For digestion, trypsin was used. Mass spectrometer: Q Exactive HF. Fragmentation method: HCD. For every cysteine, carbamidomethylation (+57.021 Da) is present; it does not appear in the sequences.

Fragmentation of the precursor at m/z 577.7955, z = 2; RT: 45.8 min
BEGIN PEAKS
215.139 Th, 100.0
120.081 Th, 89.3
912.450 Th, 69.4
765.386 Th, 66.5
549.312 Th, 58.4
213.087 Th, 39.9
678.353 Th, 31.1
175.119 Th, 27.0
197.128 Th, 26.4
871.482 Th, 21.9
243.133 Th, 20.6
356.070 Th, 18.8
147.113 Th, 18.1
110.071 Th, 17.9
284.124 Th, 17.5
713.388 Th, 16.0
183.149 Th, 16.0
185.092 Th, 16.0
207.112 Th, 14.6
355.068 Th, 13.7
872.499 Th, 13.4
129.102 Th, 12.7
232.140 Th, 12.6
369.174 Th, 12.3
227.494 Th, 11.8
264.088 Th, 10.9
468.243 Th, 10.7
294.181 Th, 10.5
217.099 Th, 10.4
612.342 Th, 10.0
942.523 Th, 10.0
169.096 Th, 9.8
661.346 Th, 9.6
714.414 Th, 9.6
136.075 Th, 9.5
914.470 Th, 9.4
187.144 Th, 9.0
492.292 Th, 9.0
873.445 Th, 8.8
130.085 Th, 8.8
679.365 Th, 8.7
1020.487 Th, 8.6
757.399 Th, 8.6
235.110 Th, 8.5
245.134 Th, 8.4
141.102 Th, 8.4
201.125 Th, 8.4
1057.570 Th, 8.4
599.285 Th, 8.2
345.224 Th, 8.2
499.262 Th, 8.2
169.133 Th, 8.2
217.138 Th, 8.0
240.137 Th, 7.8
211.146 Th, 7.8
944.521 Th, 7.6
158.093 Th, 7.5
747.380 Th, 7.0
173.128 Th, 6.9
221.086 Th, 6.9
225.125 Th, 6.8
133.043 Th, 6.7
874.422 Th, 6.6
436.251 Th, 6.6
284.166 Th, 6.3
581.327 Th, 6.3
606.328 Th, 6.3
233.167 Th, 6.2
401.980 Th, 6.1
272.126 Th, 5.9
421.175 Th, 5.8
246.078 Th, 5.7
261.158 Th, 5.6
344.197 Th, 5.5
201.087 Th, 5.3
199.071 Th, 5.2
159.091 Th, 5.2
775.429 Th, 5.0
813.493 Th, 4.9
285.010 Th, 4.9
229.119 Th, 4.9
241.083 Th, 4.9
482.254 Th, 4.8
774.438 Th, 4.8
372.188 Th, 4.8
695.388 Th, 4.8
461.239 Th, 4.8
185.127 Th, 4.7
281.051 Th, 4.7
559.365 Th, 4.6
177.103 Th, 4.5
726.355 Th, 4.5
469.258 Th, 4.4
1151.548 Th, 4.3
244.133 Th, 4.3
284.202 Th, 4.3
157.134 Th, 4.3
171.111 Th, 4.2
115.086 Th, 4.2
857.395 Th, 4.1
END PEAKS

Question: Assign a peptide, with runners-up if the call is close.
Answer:
* EIFSEGFLGR (confident)

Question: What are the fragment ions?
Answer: 120.081: Imm-F, 158.093: y1-NH3, 171.111: int LG, 175.119: y1, 215.139: a2, 225.125: b2-H2O, 232.140: y2, 243.133: b2, 261.158: int IF, 345.224: y3, 372.188: b3-H2O, 492.292: y4, 549.312: y5, 678.353: y6, 747.380: y7-H2O, 765.386: y7, 912.450: y8
Likely also present: LPAAEVMFCTLNTHK, 3+, precursor 577.96. Ions: 147.113: y1, 499.262: y4, 581.327: b6, 612.342: y5, 713.388: y6, 1020.487: y8